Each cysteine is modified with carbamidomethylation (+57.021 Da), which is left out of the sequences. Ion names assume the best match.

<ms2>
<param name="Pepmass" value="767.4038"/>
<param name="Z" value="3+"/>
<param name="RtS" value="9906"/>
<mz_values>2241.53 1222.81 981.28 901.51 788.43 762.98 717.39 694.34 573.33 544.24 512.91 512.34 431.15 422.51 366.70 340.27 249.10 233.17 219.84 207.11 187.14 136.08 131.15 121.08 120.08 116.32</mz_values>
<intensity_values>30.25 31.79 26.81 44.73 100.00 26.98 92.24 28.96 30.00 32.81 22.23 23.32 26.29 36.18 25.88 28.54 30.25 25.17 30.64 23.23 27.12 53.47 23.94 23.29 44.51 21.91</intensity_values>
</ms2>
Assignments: {"544.24": "b4", "573.33": "y5", "717.39": "y7", "788.43": "y8", "901.51": "y9"}
Peptide candidates:
#1 WDELIQGSTGVVNLAGSPISTR (90%)
Modified residues: none
Molecular formula: C100H162N28O34
Theoretical neutral mass: 2299.1808 Da
Precursor error: +3.8 ppm
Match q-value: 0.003
Precursor neutral mass: 2299.190 Da
Stretches of unproven order: W1-L4, I5-N13, G16-S17, P18-R22

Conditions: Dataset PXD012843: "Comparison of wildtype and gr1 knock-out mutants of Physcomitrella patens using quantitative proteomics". Organism of origin: Physcomitrium patens. Recorded for this sample: material: protonema; treatment: high light; time: 1 h; mixed genotypes: wild type background (plastid roGFP2 sensor line) and gr1 knockout. Enzymatic digestion was performed using trypsin. Peptides were fragmented with HCD and the spectra were recorded on Q Exactive.